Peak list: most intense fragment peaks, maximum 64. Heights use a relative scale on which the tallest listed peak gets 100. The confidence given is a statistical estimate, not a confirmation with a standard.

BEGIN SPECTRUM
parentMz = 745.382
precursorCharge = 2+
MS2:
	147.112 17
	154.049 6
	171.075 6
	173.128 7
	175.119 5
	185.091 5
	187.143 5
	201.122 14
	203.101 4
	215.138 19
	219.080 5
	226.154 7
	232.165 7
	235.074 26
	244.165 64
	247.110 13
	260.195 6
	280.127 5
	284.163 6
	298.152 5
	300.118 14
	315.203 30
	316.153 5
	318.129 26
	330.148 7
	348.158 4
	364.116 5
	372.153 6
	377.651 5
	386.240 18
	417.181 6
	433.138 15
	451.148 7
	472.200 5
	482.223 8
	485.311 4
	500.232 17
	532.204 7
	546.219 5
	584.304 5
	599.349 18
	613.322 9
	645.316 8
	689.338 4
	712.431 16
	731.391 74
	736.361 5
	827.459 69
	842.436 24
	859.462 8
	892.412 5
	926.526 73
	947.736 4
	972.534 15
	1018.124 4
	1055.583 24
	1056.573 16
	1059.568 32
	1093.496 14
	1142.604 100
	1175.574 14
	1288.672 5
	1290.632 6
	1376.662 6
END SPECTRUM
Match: ISM(ox)SEVDLNVAAPK 0.99
Formula: C63H108N16O23S
Matched intensity: 58%
Source protein: Neuroblast differentiation-associated protein AHNAK (AHNAK, Q09666)
Protein positions: 569-582
Residues whose order the peaks leave open: none
Assigned peaks: 1142.604 -> y11 | 926.526 -> y9 | 827.459 -> y8 | 244.165 -> y2 | 315.203 -> y3 | 235.074 -> internal SM(ox) | 1055.583 -> y10 | 386.240 -> y4 | 599.349 -> y6 | 500.232 -> b5-64 | 147.112 -> y1 | 712.431 -> y7 | 201.122 -> b2 | 1175.574 -> b11 | 613.322 -> y12-64^2 | 645.316 -> y12^2 | 451.148 -> internal SM(ox)SE | 226.154 -> y2-18 | 173.128 -> a2 | 330.148 -> b3-18 | 417.181 -> b4-18 | 1376.662 -> y13 | 546.219 -> b5-18 | 364.116 -> internal M(ox)SE | 348.158 -> b3 | 485.311 -> y5

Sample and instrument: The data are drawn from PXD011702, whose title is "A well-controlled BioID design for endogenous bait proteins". Sampled organism(s): Homo sapiens. Recorded for this sample: strain: HCT116; material: cells; treatment: doxorubicin and biotin; dose: doxorubicin 1 µM; biotin 50 µM; time: 24 h; medium: McCoy's 5A with dialyzed FBS; extract: streptavidin enrichment of biotinylated proteins. The peptides result from digestion with trypsin. These spectra were measured on Q Exactive. Charge deconvolution was applied to those fragments whose charge was readable.